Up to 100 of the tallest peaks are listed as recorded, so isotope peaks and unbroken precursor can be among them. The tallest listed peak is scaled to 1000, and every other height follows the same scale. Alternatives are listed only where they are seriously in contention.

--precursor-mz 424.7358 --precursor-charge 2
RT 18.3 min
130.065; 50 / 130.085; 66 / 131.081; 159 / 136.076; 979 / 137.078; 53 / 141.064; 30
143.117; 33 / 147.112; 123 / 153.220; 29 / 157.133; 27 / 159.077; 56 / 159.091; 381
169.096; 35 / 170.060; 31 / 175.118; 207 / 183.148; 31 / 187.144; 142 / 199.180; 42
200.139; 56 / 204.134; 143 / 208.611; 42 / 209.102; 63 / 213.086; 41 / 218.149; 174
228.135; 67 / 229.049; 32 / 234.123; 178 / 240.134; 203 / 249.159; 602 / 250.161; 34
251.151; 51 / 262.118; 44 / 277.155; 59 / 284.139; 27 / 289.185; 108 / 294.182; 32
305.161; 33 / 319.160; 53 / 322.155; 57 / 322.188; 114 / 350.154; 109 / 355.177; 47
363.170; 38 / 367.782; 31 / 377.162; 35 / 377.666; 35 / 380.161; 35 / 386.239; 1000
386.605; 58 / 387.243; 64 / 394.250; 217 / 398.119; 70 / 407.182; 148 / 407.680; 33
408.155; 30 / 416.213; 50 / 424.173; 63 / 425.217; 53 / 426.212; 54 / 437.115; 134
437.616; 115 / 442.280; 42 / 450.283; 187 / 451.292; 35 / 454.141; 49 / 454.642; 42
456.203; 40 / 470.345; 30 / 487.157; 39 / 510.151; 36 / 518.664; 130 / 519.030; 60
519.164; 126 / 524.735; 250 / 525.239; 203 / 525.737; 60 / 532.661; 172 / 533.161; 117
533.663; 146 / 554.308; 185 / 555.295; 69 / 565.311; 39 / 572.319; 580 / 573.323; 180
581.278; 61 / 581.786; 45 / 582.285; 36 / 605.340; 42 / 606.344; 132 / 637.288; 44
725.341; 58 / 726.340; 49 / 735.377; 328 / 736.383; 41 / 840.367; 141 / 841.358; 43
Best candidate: IYWPAAK (0.99)
Calculated monoisotopic mass: 847.4592 Da
Precursor error: -2.6 ppm
Explained intensity: 48%
Backbone bonds with an ion: 6 of 6
Taxon: Homo sapiens
Measured neutral mass: 847.457 Da
Assignments: 386.239 -> y4, 136.076 -> imm(Y), 249.159 -> a2, 572.319 -> y5, 159.091 -> imm(W), 735.377 -> y6, 240.134 -> internal PAA, 573.323 -> y5+i, 218.149 -> y2, 147.112 -> y1, 289.185 -> y3, 555.295 -> y5-NH3, 130.085 -> y1-NH3, 387.243 -> y4+i, 277.155 -> b2, 200.139 -> y2-H2O, 426.212 -> internal WPAA, 137.078 -> imm(Y)+i, 355.177 -> internal WPA, 736.383 -> y6+i, 169.096 -> internal PA, 250.161 -> a2+i, 284.139 -> internal WP
Probably co-isolated: GTINFLHADC(cam)DKFR [z=4] - 159.077 -> b2, 175.118 -> y1, 322.188 -> y2, 450.283 -> y3, 565.311 -> y4, 725.341 -> y5, 840.367 -> y6

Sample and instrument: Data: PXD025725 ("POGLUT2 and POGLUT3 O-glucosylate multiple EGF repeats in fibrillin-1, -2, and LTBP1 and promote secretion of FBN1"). This one is from Homo sapiens. Sample conditions: strain: HEK293T; material: recombinant protein purified from conditioned medium; genotype: wild type; protein: FBN2 C-terminal fragment. Digestion enzyme: trypsin. Acquisition: HCD on Q Exactive.